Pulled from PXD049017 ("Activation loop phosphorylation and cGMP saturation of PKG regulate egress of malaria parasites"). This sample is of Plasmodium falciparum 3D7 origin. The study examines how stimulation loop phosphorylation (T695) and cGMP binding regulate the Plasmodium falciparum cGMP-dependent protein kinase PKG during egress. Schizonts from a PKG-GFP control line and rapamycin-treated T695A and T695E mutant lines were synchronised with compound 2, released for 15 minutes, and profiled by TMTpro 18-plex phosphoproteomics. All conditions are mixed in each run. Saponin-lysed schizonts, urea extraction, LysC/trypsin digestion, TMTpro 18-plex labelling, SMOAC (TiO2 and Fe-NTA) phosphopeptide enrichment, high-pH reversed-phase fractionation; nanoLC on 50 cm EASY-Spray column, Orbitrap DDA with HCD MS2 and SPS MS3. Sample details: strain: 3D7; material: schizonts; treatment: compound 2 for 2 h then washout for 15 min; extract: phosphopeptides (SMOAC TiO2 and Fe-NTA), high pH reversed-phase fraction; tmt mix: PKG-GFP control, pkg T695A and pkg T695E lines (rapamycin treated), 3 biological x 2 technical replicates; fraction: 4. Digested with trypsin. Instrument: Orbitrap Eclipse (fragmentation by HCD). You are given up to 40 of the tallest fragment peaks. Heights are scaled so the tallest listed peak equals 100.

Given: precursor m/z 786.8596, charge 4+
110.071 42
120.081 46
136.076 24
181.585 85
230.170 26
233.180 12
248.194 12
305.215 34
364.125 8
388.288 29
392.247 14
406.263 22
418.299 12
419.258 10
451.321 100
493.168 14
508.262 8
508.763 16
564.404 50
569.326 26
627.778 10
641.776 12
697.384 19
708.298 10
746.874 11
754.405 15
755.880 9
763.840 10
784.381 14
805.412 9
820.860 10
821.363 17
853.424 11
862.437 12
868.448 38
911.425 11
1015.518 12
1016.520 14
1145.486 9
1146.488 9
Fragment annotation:
  451.321 y1+ +K(+304.21)
  564.404 y2+ +I
  419.258 b1+ +(+304.21)-N
  784.381 b4+ +YSD
  1145.486 b7+ +SC(+57.02)N
  641.776 b8++ +H
  763.840 b10++ +MI
  820.860 b11++ +N
  110.071 immonium H
  136.076 immonium Y
  305.215 intact tag
  821.363 b11++ isotope
  1146.488 b7+ isotope
Plausible peptides: {"(+304.21)-NYSDSC(+57.02)NHMINHIS(+79.97)S(+79.97)ENIIK(+304.21)": 0.90}
PTMs: a TMTpro tag on the N-terminus, carbamidomethylation on C6, phosphorylation on S14, phosphorylation on S15 and a TMTpro tag on K20; Molecular formula: C114[13C]14H206N32[15N]4O47P2S2; Intensity explained: 40%; Backbone bonds with an ion: 8 of 19; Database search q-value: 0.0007; Source protein: Vacuolar protein sorting-associated protein 9, putative (PF3D7_0815800, Q8IAZ5); Taxon: Plasmodium falciparum; Neutral mass: 3143.409 Da; Residues the ladder does not order: Y2-D4, S5-N7, M9-I10, H12-I18